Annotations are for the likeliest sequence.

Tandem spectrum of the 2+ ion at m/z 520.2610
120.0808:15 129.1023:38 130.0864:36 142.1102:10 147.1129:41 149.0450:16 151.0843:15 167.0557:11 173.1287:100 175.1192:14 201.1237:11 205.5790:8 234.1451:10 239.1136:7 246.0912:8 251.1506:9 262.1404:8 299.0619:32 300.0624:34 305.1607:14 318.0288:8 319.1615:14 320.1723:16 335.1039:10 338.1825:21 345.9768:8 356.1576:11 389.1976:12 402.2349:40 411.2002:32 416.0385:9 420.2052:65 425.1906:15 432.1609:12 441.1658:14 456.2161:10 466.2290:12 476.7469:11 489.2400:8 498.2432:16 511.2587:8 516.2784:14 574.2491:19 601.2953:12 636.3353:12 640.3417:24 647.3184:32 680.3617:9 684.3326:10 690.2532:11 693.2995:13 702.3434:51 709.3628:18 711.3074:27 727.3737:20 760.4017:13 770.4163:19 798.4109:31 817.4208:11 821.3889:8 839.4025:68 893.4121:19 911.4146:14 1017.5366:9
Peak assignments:
mz,ion
129.10,y1-H2O
130.09,y1-NH3
147.11,y1
251.15,b2
320.17,b3-H2O
338.18,b3
511.26,precursor-H2O 2+
601.30,y4
684.33,y5-H2O
702.34,y5
893.41,b7
Candidate sequences:
1. HLSTHMWK | 95%
Calculated mass: 1038.5069 Da; Error: +0.5 ppm; Matched intensity: 21%; Backbone bonds with an ion: 4 of 7; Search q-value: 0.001; Species: Homo sapiens
Further peaks fit a co-eluting peptide: RPISADSAIMNPASK [z=3] - y2 234.15, y4 402.23, y5 516.28, b6 640.34, y6 647.32, b7 727.37, y7 760.40, b8 798.41

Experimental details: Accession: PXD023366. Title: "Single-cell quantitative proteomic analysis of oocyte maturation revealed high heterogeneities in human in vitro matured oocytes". The material is from Homo sapiens. The sample: material: oocyte (single cell); time: germinal vesicle stage; treatment: none (immature). For digestion, trypsin was used. Instrument = Q Exactive HF; fragmentation = HCD.